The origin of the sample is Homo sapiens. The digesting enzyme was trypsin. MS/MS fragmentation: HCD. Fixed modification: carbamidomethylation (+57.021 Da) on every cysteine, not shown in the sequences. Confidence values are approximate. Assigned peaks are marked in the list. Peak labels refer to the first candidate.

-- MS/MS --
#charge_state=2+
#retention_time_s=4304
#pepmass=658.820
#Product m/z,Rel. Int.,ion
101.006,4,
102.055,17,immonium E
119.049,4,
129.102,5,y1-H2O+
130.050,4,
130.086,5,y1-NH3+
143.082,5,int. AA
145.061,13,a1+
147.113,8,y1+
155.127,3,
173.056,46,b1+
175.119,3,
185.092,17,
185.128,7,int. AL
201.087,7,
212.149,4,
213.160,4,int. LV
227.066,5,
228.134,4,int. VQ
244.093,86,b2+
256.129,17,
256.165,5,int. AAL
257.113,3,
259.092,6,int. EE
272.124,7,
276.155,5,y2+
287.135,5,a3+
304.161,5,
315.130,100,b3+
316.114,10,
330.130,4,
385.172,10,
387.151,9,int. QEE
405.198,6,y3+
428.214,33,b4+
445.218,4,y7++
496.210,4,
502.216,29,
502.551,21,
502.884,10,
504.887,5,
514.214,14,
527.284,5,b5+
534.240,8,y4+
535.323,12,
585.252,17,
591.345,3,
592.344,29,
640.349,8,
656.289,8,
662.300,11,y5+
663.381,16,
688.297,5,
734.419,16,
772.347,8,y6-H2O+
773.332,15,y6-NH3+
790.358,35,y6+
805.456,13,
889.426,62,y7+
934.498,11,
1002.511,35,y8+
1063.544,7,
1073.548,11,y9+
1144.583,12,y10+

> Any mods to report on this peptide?
Yes - carbamylation on the N-terminus.

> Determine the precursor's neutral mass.
1315.625 Da = 2 × (m/z − 1.00728).

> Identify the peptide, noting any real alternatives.
(carb)-EAALVQQEEEK 0.99

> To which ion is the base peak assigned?
Ion: b3+. m/z: 315.130. Corresponds to the first 3 residues (EAA), charge 1+.

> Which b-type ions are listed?
b1, b2, b3, b4 and b5.

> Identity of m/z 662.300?
What appears at m/z 662.300 is y5+, namely the last 5 residues (QEEEK), charge 1+.